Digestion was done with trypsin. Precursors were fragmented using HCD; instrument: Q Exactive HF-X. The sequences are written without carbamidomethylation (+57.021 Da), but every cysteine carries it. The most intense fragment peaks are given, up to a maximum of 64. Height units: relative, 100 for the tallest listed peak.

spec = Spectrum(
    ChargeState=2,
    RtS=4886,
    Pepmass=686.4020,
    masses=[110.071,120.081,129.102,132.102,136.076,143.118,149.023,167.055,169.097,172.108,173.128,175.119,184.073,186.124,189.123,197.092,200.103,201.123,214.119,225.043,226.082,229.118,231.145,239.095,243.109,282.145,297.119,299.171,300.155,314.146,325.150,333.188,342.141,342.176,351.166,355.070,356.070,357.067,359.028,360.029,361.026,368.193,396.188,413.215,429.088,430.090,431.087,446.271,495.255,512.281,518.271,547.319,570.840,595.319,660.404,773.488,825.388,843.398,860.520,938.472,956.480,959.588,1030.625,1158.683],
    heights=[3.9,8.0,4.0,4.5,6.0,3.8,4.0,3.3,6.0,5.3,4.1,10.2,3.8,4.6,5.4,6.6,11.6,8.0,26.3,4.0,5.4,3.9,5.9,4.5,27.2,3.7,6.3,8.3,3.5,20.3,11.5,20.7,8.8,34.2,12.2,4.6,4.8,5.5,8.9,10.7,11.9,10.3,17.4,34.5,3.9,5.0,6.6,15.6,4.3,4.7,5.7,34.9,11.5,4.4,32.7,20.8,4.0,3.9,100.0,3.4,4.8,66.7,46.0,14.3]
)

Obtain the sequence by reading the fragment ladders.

Precursor m/z = 686.4020, charge = 2+, neutral mass = 1370.789 Da.

y-ion ladder, read starting at the C-terminus, from H2O plus a proton (19.018):
y1 175.119: +156.101 = R
y3 333.188: +158.069 = tentatively A + S, or G + T, order unknown
y4 446.271: +113.083 = L/I
y5 547.319: +101.048 = T
y6 660.404: +113.085 = L/I
y7 773.488: +113.084 = L/I
y8 860.520: +87.032 = S
y9 959.588: +99.068 = V
y10 1030.625: +71.037 = A
y11 1158.683: +128.058 = Q
MH+ minus the last y ion: 213.11 = tentatively G + R, or N + V, order unknown

b ions read from the N-terminal end; the starting point is a proton (1.007):
b2 214.119: +213.112 = tentatively G + R, or N + V, order unknown
b3 342.176: +128.057 = Q
b4 413.215: +71.039 = A
b5 512.281: +99.066 = V

Combined: [gap 213.112]QAVSLLTL[gap 158.069]R. These steps give only the mass of each gap. L is written for L/I.

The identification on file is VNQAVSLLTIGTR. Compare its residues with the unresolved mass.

213.112 Da is VN, whose residues add up to 213.111.
158.069 Da is GT, whose residues add up to 158.069.
Calculated mass 1370.788 Da; observed 1370.789 Da.

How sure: 99%
Peak annotations: 172.108 internal-QA-CO, 173.128 internal-SL-CO, 175.119 y1+, 186.124 a2+, 197.092 b2-NH3+, 200.103 internal-QA, 201.123 internal-SL, 214.119 b2+, 243.109 internal-NQ, 299.171 internal-QAV, 314.146 internal-NQA, 325.150 b3-NH3+, 333.188 y3+, 342.176 b3+, 396.188 b4-NH3+, 413.215 b4+, 446.271 y4+, 495.255 b5-NH3+, 512.281 b5+, 547.319 y5+, 570.840 y11-H2O++, 660.404 y6+, 773.488 y7+, 860.520 y8+, 959.588 y9+, 1030.625 y10+, 1158.683 y11+